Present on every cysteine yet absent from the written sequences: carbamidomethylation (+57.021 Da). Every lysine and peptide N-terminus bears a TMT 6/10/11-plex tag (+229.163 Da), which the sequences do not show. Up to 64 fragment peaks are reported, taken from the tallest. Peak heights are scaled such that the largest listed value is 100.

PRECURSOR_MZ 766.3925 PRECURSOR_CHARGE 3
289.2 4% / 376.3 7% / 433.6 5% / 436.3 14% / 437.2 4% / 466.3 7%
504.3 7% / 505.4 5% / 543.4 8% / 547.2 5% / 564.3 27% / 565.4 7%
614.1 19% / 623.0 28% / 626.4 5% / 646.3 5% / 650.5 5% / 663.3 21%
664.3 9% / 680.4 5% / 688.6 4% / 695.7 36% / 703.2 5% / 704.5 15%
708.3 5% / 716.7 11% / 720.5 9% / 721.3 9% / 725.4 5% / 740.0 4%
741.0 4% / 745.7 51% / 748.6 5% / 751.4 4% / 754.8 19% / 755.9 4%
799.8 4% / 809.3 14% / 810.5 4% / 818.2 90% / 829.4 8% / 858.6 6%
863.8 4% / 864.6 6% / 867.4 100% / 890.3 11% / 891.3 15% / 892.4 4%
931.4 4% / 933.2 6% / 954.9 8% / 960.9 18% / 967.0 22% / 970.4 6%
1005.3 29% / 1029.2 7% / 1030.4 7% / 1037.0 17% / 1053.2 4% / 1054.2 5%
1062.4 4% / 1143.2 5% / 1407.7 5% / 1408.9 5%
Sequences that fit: {"SIICYYNTYQVVQFNR": "confident, 99%"}
Calculated monoisotopic mass: 2296.1513 Da
Residues the ladder does not order: S1-I3, C4-Y5, Y6-T8, Q10-V11, N15-R16
Peaks accounted for:
289.2 4% = none / 376.3 7% = none / 433.6 5% = none / 436.3 14% = y3 / 437.2 4% = y3 M+1 / 466.3 7% = none
504.3 7% = none / 505.4 5% = none / 543.4 8% = b3 / 547.2 5% = y4-NH3 / 564.3 27% = y4 / 565.4 7% = y4 M+1
614.1 19% = b8-H2O++ / 623.0 28% = b8++ / 626.4 5% = none / 646.3 5% = none / 650.5 5% = none / 663.3 21% = y5
664.3 9% = y5 M+1 / 680.4 5% = none / 688.6 4% = none / 695.7 36% = b9-H2O++ / 703.2 5% = none / 704.5 15% = b9++
708.3 5% = none / 716.7 11% = y11++ / 720.5 9% = none / 721.3 9% = none / 725.4 5% = none / 740.0 4% = none
741.0 4% = none / 745.7 51% = none / 748.6 5% = none / 751.4 4% = none / 754.8 19% = none / 755.9 4% = none
799.8 4% = none / 809.3 14% = none / 810.5 4% = none / 818.2 90% = b11++ / 829.4 8% = none / 858.6 6% = b12-H2O++
863.8 4% = none / 864.6 6% = none / 867.4 100% = b12++ / 890.3 11% = none / 891.3 15% = none / 892.4 4% = none
931.4 4% = b13++ / 933.2 6% = none / 954.9 8% = none / 960.9 18% = none / 967.0 22% = none / 970.4 6% = none
1005.3 29% = b14++ / 1029.2 7% = none / 1030.4 7% = none / 1037.0 17% = none / 1053.2 4% = none / 1054.2 5% = none
1062.4 4% = none / 1143.2 5% = none / 1407.7 5% = b9 / 1408.9 5% = none

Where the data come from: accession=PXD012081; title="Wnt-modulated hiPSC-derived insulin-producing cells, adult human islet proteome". Sample: Homo sapiens. Conditions of this sample: run type: fraction series; material: hiPSC-derived pancreatic endocrine cells and adult pancreatic islets (mixed in TMT pool); extract: basic pH reversed-phase peptide fraction. Protein cleavage by trypsin. Peptides were fragmented with CID and the spectra were recorded on Orbitrap Fusion. Fragment tolerance: 0.5 m/z.